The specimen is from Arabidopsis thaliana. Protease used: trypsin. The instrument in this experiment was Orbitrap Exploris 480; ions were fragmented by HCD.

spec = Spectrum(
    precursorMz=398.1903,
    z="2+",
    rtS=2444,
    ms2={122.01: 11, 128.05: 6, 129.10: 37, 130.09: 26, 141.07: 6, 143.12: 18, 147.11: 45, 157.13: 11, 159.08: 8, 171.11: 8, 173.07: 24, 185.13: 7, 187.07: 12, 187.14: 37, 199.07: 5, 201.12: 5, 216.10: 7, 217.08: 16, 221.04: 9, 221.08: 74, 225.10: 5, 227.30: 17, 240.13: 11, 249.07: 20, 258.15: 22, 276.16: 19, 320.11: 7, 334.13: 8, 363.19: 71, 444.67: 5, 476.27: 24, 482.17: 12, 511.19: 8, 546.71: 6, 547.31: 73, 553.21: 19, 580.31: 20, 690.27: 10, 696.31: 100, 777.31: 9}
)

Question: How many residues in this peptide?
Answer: Residue count: 7.

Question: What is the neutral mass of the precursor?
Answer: By the relation M = (m/z − 1.00728) × 2, M is 794.366 Da.

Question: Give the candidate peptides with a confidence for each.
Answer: {"VC(mmts)AISEK": 0.99}

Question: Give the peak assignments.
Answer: [(129.10, "y1-H2O"), (130.09, "y1-NH3"), (147.11, "y1"), (157.13, "int. AI-CO"), (185.13, "int. AI"), (199.07, "int. SE-H2O"), (201.12, "int. IS"), (217.08, "int. SE"), (221.04, "int. C(mmts)A"), (221.08, "a2"), (249.07, "b2"), (258.15, "y2-H2O"), (276.16, "y2"), (320.11, "b3"), (334.13, "int. C(mmts)AI"), (363.19, "y3"), (476.27, "y4"), (547.31, "y5"), (696.31, "y6")]

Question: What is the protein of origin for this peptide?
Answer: Probable aldo-keto reductase 4 (At1g60710, Q93ZN2), residues 253 to 259; it is shared, with other genes numbering 3.

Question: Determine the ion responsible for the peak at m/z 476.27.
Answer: Ion: y4. m/z: 476.27. Corresponds to the last 4 residues (ISEK), charge 1+.

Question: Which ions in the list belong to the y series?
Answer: y1, y2, y3, y4, y5 and y6.